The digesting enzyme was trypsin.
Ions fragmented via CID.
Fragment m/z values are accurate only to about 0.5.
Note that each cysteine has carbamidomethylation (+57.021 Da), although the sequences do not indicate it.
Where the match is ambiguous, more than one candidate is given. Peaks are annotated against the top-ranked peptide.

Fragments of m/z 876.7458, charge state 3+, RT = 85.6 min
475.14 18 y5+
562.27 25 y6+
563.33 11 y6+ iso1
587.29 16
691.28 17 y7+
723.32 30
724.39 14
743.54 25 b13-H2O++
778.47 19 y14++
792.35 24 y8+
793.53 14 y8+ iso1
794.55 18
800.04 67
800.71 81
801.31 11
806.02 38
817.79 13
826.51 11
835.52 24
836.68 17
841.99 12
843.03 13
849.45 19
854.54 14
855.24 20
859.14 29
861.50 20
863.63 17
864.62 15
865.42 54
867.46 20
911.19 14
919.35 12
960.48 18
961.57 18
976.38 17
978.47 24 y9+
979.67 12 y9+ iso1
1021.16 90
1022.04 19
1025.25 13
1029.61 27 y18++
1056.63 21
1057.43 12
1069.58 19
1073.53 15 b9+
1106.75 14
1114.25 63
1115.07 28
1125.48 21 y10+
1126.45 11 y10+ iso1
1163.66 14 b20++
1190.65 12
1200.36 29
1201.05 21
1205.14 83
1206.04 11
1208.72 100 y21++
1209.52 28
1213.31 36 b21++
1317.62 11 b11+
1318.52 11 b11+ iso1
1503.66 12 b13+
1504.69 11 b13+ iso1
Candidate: LVPFNPEYLDESVM[+15.9949]WTESGDVGK
How sure: secure
Elemental formula: C118H174N26O40S
Calculated mass: 2627.2101 Da
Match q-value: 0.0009
Measured neutral mass: 2627.216 Da